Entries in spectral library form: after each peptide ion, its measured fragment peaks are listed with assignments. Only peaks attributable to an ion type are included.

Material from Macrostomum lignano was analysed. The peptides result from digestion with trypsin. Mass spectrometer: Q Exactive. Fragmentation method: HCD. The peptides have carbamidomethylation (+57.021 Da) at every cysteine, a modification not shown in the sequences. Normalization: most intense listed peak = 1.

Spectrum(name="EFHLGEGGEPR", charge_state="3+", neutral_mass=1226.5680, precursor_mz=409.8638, ions=[(102.055, 0.40, "a(1)"), (110.072, 0.25, "H immonium"), (112.087, 0.03, "R-NH3 immonium"), (115.051, 0.06, "int GG"), (120.081, 0.09, "F immonium"), (136.590, 0.06, "y(2)++"), (158.092, 0.05, "y(1)-NH3"), (159.076, 0.07, "int GE-CO"), (169.061, 0.03, "int GE-H2O"), (175.119, 0.34, "y(1)"), (187.071, 0.13, "int GE"), (192.106, 0.03, "y(3)-H2O++"), (220.616, 0.02, "y(4)-H2O++"), (223.156, 0.03, "int HL-CO"), (244.093, 0.02, "int GEG"), (249.124, 0.02, "a(2)"), (251.150, 0.04, "int HL"), (254.161, 0.03, "y(2)-H2O"), (255.145, 0.16, "y(2)-NH3"), (272.172, 1.00, "y(2)"), (285.135, 0.04, "int FH"), (348.161, 0.02, "b(6)-H2O++"), (383.204, 0.06, "y(3)-H2O"), (396.167, 0.44, "b(3)-H2O"), (401.214, 0.05, "y(3)"), (414.177, 0.06, "b(3)"), (440.226, 0.03, "y(4)-H2O"), (458.236, 0.12, "y(4)"), (509.251, 0.13, "b(4)-H2O"), (515.258, 0.24, "y(5)"), (566.273, 0.24, "b(5)-H2O"), (584.282, 0.02, "b(5)"), (626.289, 0.02, "y(6)-H2O"), (695.315, 0.04, "b(6)-H2O"), (701.322, 0.02, "y(7)"), (752.337, 0.02, "b(7)-H2O"), (809.357, 0.02, "b(8)-H2O")])
Conf.: secure, 99%

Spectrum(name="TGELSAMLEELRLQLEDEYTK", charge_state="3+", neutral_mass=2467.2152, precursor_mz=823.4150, ions=[(101.071, 0.12, "Q immonium"), (102.056, 0.46, "E immonium"), (104.053, 0.19, "M immonium"), (129.102, 0.84, "y(1)-H2O"), (130.086, 0.25, "y(1)-NH3"), (131.082, 0.39, "a(2)"), (136.076, 0.84, "Y immonium"), (141.066, 0.05, "b(2)-H2O"), (147.113, 0.37, "y(1)"), (159.077, 0.91, "b(2)"), (230.150, 0.11, "y(2)-H2O"), (248.161, 0.48, "y(2)"), (260.124, 0.10, "a(3)"), (270.109, 0.19, "b(3)-H2O"), (288.119, 1.00, "b(3)"), (290.116, 0.07, "int SAM"), (300.155, 0.14, "int GEL"), (383.191, 0.09, "b(4)-H2O"), (401.202, 0.09, "b(4)"), (411.226, 0.19, "y(3)"), (540.266, 0.17, "y(4)"), (541.263, 0.07, "b(6)-H2O"), (655.290, 0.07, "y(5)"), (833.419, 0.06, "y(13)++"), (889.957, 0.06, "y(14)++"), (890.458, 0.10, "y(14)++ isotope"), (955.478, 0.10, "y(15)++"), (1034.514, 0.15, "y(17)++"), (1091.056, 0.05, "y(18)++")])
Conf.: secure, 99%